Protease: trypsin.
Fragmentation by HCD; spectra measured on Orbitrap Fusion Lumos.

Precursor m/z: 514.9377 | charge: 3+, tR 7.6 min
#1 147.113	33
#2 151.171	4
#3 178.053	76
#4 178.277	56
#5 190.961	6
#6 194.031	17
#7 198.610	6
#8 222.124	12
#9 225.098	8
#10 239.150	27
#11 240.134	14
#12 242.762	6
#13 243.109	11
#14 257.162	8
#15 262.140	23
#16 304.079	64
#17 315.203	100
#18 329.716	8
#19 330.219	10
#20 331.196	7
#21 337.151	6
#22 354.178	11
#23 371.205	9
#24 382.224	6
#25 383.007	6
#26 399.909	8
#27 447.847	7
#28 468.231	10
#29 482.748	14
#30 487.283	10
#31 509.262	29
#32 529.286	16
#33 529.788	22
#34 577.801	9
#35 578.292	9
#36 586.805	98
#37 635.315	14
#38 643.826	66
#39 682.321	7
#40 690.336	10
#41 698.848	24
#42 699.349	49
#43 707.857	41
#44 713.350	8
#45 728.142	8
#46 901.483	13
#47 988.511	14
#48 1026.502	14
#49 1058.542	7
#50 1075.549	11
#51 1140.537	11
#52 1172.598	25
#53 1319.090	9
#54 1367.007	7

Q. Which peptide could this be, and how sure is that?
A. {"KQNPSSGARLNQDK": 0.99}

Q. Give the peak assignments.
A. 147.113 y1 | 239.150 b2-H2O | 240.134 b2-NH3 | 243.109 internal-QN | 257.162 b2 | 262.140 y2 | 354.178 b3-NH3 | 371.205 b3 | 509.262 parent-NH3+++ | 577.801 y11-H2O++ | 578.292 y11-NH3++ | 586.805 y11++ | 635.315 y12-NH3++ | 643.826 y12++ | 682.321 b7-NH3 | 690.336 b13-NH3++ | 698.848 b13++ | 699.349 b7 | 707.857 y13++ | 901.483 y8 | 988.511 y9 | 1075.549 y10 | 1172.598 y11

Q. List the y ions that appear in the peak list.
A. y1, y2, y8, y9, y10, y11, y12 and y13.

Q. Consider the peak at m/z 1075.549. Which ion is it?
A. m/z 1075.549 is due to y10, that is, the last 10 residues (SSGARLNQDK), charge 1+.

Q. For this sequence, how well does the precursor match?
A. With a calculated m/z of 514.9376, the error comes to +0.2 ppm.

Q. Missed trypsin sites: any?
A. missed=2; after K1 and R9.